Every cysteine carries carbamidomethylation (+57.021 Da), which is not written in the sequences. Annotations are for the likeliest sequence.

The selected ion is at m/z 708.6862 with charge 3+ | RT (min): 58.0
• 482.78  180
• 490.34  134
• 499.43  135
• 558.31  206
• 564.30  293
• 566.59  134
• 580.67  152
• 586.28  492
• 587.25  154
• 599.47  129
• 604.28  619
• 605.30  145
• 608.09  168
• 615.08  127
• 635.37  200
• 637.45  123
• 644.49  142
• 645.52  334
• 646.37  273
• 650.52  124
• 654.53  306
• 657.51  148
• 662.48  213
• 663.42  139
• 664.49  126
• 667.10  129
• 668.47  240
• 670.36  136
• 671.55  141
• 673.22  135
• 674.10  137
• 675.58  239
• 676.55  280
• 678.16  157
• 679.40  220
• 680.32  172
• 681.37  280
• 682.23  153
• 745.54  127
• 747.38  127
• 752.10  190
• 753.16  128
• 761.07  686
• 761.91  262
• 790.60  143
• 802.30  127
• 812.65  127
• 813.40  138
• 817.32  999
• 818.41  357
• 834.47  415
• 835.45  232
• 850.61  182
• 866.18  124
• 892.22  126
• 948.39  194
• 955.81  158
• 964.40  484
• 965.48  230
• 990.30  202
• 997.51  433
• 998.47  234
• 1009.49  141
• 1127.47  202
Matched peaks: 499.43 = b9++, 564.30 = y9++, 586.28 = y5-H2O+, 604.28 = y5+, 605.30 = y5+ isotope, 635.37 = b6+, 645.52 = y10++ or b11-H2O++, 654.53 = b11++, 745.54 = y12++, 761.07 = b13++, 817.32 = y7+, 818.41 = y7+ isotope, 834.47 = b8+, 835.45 = b8+ isotope, 964.40 = y8+, 965.48 = y8+ isotope, 997.51 = b9+, 998.47 = b9+ isotope, 1127.47 = y9+
Sequence: LTLHGLAQYYM[Oxidation]NVT[Formyl]EAQK, unlikely

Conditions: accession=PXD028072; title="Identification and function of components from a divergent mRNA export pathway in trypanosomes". Species of origin: Trypanosoma cruzi Dm28c. Recorded for this sample: strain: Dm28c; treatment: pull-down bait TcSub2. Proteolysis: trypsin. The instrument used was LTQ Orbitrap XL ETD. Fragments were measured at unit resolution, so match them within 0.5 m/z.